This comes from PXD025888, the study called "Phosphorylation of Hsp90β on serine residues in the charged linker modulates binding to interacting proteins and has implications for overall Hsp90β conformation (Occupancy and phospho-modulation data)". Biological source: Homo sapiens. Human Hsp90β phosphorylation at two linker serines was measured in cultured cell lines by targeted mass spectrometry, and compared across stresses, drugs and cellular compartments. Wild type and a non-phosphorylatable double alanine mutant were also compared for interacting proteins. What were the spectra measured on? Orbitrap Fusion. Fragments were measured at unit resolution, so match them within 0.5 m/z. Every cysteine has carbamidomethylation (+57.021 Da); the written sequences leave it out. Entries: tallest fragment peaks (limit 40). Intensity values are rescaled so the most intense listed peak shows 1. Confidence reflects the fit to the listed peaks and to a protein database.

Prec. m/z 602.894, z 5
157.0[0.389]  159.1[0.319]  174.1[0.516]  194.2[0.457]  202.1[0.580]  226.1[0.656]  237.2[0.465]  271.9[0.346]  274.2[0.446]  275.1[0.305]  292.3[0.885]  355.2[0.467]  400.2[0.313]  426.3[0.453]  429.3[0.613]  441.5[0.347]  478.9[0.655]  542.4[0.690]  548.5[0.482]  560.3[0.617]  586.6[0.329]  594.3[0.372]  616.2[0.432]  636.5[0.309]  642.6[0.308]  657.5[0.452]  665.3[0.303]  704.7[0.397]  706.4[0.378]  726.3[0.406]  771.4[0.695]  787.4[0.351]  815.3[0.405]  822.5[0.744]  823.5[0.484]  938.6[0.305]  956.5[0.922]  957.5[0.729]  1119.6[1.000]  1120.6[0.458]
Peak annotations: -
Candidates: no confident match
Observed mass: 3009.434 Da